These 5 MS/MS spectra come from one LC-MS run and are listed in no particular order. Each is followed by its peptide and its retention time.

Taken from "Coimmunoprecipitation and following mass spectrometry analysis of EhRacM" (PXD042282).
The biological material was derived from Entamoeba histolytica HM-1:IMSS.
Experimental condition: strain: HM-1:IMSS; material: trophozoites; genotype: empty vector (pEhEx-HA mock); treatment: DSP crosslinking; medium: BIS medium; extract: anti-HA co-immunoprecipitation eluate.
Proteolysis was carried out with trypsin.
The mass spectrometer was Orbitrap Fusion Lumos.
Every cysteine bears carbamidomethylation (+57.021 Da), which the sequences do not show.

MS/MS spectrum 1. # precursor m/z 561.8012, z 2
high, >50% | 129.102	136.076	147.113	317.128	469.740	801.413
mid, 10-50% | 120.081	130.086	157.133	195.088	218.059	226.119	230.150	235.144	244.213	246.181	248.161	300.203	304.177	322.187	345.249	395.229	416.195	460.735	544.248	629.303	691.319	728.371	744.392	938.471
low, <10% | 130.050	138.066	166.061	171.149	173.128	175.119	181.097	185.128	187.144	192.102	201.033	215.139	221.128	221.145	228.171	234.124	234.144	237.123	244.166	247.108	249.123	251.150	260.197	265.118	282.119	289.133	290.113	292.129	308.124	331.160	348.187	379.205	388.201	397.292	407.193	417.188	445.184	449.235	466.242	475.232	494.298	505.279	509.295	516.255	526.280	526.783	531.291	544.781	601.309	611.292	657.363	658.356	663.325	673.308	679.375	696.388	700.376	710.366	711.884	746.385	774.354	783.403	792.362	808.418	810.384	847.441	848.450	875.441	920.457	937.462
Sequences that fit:
- AIHGSYVFTK (confident, 99%)
Fragment matches:
469.740 y8^2
136.076 imm. Y
147.113 y1
801.413 y7
129.102 y1-18
157.133 a2
248.161 y2
120.081 imm. F
130.086 y1-17
322.187 b3
938.471 y8
395.229 y3
728.371 b7
304.177 b3-18
629.303 b6
460.735 y8-18^2
195.088 internal HG
230.150 y2-18
744.392 y6
308.124 internal GSY
445.184 internal HGSY
407.193 internal GSYV
611.292 b6-18
185.128 b2
466.242 b5
290.113 internal GSY-18
875.441 b8
700.376 a7
221.128 internal FT-28
494.298 y4
657.363 y5
282.119 internal HGS
783.403 y7-18
379.205 b4
601.309 a6
251.150 internal IH
526.783 y9^2 M+1
526.280 y9^2
920.457 y8-18
249.123 internal FT
847.441 a8
710.366 b7-18
Recorded at 39.6 min

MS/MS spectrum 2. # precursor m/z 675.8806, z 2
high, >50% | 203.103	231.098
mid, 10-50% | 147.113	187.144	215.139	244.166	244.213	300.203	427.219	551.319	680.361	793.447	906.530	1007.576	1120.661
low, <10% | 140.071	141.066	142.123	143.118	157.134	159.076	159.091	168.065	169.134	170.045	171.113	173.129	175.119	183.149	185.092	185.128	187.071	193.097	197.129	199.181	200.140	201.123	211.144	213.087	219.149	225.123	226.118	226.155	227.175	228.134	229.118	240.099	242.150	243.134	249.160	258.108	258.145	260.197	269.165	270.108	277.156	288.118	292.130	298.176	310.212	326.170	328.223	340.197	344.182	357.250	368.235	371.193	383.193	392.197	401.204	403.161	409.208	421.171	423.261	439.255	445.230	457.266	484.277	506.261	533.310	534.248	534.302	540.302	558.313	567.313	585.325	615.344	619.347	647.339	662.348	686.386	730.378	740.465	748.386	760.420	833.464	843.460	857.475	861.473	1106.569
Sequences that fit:
- TEITLIEQYIK (confident, 99%)
Fragment matches:
231.098 b2
203.103 a2
1007.576 y8
793.447 y6
906.530 y7
1120.661 y9
215.139 internal IT
680.361 y5
147.113 y1
187.144 internal IT-28
427.219 b4-18
551.319 y4
423.261 y3
344.182 b3
371.193 internal IEQ
260.197 y2
197.129 internal IT-18
445.230 b4
310.212 internal ITL-18
326.170 b3-18
199.181 internal LI-28
243.134 internal EI
258.108 internal EQ
662.348 y5-18
421.171 internal EQY
328.223 internal ITL
213.087 b2-18
540.302 b5-18
403.161 internal EQY-18
249.160 internal YI-28
457.266 internal EITL
227.175 internal LI
240.099 internal EQ-18
277.156 internal YI
533.310 y4-18
292.130 internal QY
484.277 internal LIEQ
558.313 b5
225.123 internal EI-18
Recorded at 76.6 min

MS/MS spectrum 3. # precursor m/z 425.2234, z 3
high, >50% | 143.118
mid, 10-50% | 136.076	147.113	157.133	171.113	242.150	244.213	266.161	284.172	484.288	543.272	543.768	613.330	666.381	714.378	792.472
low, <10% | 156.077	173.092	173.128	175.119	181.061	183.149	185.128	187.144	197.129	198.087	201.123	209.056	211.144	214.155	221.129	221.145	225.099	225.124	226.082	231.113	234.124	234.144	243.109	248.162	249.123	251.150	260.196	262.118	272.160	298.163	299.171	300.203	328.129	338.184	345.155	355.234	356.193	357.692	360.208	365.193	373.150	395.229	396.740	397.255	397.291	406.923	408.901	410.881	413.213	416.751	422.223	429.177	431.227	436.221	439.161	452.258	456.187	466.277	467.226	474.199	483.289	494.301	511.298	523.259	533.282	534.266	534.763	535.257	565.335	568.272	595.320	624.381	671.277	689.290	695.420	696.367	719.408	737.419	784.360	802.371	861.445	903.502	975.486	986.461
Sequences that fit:
- GLQNFTESIHK (confident, 99%)
Fragment matches:
143.118 a2
714.378 y6
284.172 y2
147.113 y1
171.113 b2
613.330 y5
484.288 y4
543.768 y9-17^2
543.272 y9-18^2
242.150 internal LQ
266.161 y2-18
861.445 y7
234.124 internal NF-28
595.320 y5-18
243.109 internal QN
397.255 y3
173.128 internal SI-28
431.227 y7^2
251.150 internal IH
298.163 y5-18^2
975.486 y8
221.129 internal FT-28
467.226 internal ESIH
338.184 internal SIH
201.123 internal SI
231.113 internal FT-18
249.123 internal FT
357.692 y6^2
214.155 internal LQ-28
422.223 y7-18^2
262.118 internal NF
299.171 b3
696.367 y6-18
466.277 y4-18
413.213 b4
356.193 internal LQN
Further peaks fit a co-eluting peptide: LATAVFTK [z=2] - b2 185.128, y2 248.162, y3 395.229, y5 565.335, y6 666.381, y7 737.419
Recorded at 48.2 min

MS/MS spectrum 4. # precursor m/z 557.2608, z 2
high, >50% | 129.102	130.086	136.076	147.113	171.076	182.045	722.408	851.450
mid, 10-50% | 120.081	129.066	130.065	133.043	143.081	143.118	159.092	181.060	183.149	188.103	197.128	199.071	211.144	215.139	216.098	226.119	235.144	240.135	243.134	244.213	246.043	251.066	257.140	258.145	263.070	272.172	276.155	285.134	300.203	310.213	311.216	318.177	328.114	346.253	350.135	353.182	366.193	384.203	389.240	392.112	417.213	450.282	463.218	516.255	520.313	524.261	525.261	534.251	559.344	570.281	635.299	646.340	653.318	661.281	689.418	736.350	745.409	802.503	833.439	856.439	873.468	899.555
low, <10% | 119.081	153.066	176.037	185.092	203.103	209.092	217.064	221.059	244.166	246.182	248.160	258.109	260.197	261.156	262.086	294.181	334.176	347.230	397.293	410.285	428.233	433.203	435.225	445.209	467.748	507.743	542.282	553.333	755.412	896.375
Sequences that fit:
- DM(+15.99)EYGIIEK (confident, 99%)
Fragment matches:
129.102 y1-18
147.113 y1
851.450 y7
722.408 y6
136.076 imm. Y
130.086 y1-17
263.070 b2
559.344 y5
389.240 y3
199.071 b2-64
258.145 y2-18
276.155 y2
525.261 parent-64^2
392.112 b3
833.439 y7-18
328.114 b3-64
463.218 internal EYGI
350.135 internal EYG
661.281 b6-64
334.176 internal YGI
Further peaks fit a co-eluting peptide: NTPIGTAIVTK [z=2] - b2 216.098, y2 248.160, y3 347.230, y7 689.418, y8 802.503, y9 899.555
Recorded at 46.2 min

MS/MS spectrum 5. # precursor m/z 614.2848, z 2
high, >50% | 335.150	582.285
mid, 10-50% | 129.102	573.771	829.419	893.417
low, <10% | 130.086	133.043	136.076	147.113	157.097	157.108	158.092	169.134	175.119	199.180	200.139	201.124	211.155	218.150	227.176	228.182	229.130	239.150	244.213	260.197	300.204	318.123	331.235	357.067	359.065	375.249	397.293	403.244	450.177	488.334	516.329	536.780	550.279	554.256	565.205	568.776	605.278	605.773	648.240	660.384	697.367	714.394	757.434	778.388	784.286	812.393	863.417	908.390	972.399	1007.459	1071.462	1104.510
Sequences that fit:
- RVFIM(+15.99)DDCR (confident, 99%)
Fragment matches:
582.285 parent-64^2
335.150 y2
829.419 b7-64
893.417 b7
450.177 y3
488.334 a4
714.394 b6-64
175.119 y1
605.773 parent-17^2
1007.459 y8-64
375.249 a3
318.123 y2-17
908.390 y7-64
516.329 b4
605.278 parent-18^2
157.108 y1-18
228.182 a2
158.092 y1-17
778.388 b6
133.043 imm. C(cam)
1071.462 y8
403.244 b3
239.150 b2-17
648.240 y5-64
565.205 y4
972.399 y7
Recorded at 34.0 min